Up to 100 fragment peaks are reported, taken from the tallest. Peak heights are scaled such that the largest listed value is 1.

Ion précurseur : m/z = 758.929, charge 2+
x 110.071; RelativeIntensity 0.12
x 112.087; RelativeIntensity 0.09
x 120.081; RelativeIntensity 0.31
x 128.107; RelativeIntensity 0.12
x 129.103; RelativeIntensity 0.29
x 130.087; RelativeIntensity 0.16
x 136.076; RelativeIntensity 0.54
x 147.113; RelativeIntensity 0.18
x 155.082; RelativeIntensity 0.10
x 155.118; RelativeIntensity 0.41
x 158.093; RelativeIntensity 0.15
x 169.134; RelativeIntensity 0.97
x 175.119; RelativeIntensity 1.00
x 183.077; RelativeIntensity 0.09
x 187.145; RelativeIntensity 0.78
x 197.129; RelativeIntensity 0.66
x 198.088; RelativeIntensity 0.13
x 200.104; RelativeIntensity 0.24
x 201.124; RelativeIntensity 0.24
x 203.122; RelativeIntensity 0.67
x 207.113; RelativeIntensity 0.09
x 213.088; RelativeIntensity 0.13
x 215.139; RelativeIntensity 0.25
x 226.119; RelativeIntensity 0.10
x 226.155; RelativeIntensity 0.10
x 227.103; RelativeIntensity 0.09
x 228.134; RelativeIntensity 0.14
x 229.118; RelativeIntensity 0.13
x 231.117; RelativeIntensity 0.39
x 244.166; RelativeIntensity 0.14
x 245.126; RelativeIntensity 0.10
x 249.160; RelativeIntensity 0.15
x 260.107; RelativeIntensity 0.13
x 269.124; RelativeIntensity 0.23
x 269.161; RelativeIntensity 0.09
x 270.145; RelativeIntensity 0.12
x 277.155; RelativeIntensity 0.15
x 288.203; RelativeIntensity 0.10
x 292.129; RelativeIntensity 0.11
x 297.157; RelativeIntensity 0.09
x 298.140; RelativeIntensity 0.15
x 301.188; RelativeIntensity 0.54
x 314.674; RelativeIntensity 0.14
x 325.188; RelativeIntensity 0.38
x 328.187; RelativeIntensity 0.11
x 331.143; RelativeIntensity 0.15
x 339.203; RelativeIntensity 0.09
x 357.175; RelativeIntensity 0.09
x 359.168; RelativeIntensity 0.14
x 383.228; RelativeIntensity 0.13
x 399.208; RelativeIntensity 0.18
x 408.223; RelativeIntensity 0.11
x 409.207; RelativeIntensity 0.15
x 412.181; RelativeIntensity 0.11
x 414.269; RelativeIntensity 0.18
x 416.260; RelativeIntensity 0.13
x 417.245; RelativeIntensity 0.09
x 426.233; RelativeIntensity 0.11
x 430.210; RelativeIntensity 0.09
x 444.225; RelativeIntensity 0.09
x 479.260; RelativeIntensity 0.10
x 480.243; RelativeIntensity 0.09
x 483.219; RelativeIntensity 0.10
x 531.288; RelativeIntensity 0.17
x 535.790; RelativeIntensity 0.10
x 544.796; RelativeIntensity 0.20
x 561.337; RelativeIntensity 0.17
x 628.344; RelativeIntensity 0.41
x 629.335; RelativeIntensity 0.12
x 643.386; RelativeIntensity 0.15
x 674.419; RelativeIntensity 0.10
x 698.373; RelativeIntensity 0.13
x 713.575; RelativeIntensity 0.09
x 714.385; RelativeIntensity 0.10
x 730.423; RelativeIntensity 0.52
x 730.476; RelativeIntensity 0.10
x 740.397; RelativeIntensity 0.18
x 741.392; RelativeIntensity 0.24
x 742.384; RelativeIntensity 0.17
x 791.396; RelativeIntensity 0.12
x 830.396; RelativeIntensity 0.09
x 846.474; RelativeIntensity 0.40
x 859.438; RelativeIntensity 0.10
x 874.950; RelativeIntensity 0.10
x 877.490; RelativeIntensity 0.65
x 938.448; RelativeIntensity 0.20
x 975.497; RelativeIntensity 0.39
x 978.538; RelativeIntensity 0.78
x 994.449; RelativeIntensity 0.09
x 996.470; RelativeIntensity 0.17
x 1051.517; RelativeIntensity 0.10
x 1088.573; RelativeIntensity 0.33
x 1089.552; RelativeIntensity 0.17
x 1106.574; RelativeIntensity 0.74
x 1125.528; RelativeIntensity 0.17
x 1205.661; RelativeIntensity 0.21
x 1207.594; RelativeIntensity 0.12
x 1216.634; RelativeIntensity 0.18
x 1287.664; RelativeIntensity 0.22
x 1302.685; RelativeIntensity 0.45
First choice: TIPVQTFSNLQIR, high, 99%
Molecular formula: C68H113N19O20 | Calculated monoisotopic mass: 1515.8409 Da | Matched intensity: 31% | Bonds covered: 9 of 12 | From protein: Glial fibrillary acidic protein (GFAP, P14136) | Protein's organism: Homo sapiens | Order not shown by the fragments: T1-I2, V4-Q5, N9-L10
Marked peaks: 175.119: y1, 978.538: y8, 187.145: a2, 197.129: b2-18, 877.490: y7, 730.423: y6, 325.188: internal PVQ, 1088.573: y9-18, 120.081: imm F, 215.139: b2, 1205.661: y10, 544.796: y9-18^2+, 1089.552: y9-17, 643.386: y5, 158.093: y1-17, 416.260: y3, 426.233: internal PVQT, 288.203: y2, 112.087: imm R-17

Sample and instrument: Sample species: Homo sapiens. Sample conditions: clinical group: histologically normal; time: adult; material: spinal cord; extract: SDS-PAGE gel protein fractionation; method: gel fractionation, LTQ Orbitrap Elite; fraction: 15. Fragmentation | HCD.